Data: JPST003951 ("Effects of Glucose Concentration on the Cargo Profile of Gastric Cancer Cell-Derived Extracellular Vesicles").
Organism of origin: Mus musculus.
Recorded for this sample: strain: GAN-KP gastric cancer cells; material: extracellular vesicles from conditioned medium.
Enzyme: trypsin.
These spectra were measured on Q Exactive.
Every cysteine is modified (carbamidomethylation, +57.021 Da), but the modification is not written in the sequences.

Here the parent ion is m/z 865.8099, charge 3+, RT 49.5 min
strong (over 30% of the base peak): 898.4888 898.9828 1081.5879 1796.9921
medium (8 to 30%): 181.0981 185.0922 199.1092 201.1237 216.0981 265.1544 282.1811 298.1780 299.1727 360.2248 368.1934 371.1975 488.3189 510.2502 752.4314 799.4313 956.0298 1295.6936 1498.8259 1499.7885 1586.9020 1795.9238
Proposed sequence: LGQSVTTIPTVGFNVETVTYKNVK
Confidence: very likely, 90%
Error: +4.7 ppm | Intensity explained: 63% | Bond coverage: 7 of 23 | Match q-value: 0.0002 | Protein: ADP-ribosylation factor 6 (Arf6, P62331) | Protein positions: 35-58 | Measured neutral mass: 2594.408 Da
Fragment ions:
360.22: y3
488.32: y4
752.43: y6
1081.59: y9
799.43: y14²⁺
898.49: y16²⁺
299.17: b3
368.19: b4-H2O
181.10: int PT-H2O
199.11: int PT
201.12: int VT
216.10: int QS
298.18: int PTV
898.98: y16²⁺ iso1